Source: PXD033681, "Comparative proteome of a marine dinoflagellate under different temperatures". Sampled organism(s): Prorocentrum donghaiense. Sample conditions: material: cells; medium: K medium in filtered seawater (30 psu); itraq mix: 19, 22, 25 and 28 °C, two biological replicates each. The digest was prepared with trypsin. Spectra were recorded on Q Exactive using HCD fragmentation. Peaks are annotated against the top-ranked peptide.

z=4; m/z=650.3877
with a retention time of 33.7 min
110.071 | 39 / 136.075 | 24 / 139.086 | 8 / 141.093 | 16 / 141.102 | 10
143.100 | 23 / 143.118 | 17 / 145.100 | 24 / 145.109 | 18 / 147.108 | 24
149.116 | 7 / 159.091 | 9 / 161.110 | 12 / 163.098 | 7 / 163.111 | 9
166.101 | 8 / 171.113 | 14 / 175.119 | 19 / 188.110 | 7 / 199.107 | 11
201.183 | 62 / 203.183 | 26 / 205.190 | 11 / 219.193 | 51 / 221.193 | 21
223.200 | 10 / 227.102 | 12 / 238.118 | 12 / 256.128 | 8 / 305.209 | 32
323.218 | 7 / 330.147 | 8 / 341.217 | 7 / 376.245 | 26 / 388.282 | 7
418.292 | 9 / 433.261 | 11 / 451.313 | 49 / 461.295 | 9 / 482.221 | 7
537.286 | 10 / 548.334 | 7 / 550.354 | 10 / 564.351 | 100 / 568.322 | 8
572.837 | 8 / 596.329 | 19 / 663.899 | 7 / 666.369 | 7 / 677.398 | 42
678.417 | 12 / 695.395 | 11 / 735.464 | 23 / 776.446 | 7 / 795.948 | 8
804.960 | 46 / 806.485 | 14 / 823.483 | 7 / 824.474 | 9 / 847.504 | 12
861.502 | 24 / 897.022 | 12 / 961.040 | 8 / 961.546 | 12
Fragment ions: Imm-Y = 136.075; internal PTG-H2O = 238.118; internal PTG = 256.128; cleaved tag = 305.209; b1 = 376.245; b2 = 433.261; y1 = 451.313; internal PEPTG = 482.221; y2-NH3 = 548.334; b5++ = 564.351; b3 = 596.329; b7++ = 677.398; b4 = 695.395; y4 = 735.464; b9++ = 776.446; b10-H2O++ = 795.948; b10++ = 804.960; y5 = 806.485; b11++ = 861.502; b12++ = 897.022; b14++ = 961.040; b14++ M+1 = 961.546
Hits:
1. (+304.21)-AGYVK(+304.21)PEPTGLAAGLNK(+304.21) (confident)
Mods: an iTRAQ 8-plex tag on the N-terminus, an iTRAQ 8-plex tag on K5 and an iTRAQ 8-plex tag on K17
Elemental formula: C97[13C]21H196N29[15N]3O32
Theoretical neutral mass: 2597.5309 Da
Explained intensity: 45%
Stretches of unproven order: P6-E7, P8-T9, L15-N16